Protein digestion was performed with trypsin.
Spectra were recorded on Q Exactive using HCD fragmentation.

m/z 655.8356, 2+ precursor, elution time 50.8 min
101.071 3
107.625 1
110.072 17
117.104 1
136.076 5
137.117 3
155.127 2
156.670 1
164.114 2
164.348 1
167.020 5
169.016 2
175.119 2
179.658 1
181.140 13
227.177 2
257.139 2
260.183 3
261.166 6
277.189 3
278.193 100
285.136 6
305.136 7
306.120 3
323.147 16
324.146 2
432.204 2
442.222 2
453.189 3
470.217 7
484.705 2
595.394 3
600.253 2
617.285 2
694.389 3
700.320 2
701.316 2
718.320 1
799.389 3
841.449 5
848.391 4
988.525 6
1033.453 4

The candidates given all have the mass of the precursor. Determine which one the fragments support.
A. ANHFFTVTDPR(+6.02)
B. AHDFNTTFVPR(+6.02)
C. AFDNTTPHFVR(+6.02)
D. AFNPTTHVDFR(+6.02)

A
Matching b and y ions: 8 for A, 2 for B, 1 for C and 1 for D.

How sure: near certain, 99%
Explained peaks: 110.072: imm H | 164.114: y1-NH3 | 181.140: y1 | 257.139: HF-CO internal | 260.183: y2-H2O | 261.166: y2-NH3 | 278.193: y2 | 285.136: HF internal | 305.136: b3-H2O | 306.120: b3-NH3 | 323.147: b3 | 432.204: HFF internal | 442.222: a4 | 453.189: b4-NH3 | 470.217: b4 | 600.253: b5-NH3 | 617.285: b5 | 694.389: y6 | 700.320: b6-H2O | 799.389: b7-H2O | 841.449: y7 | 988.525: y8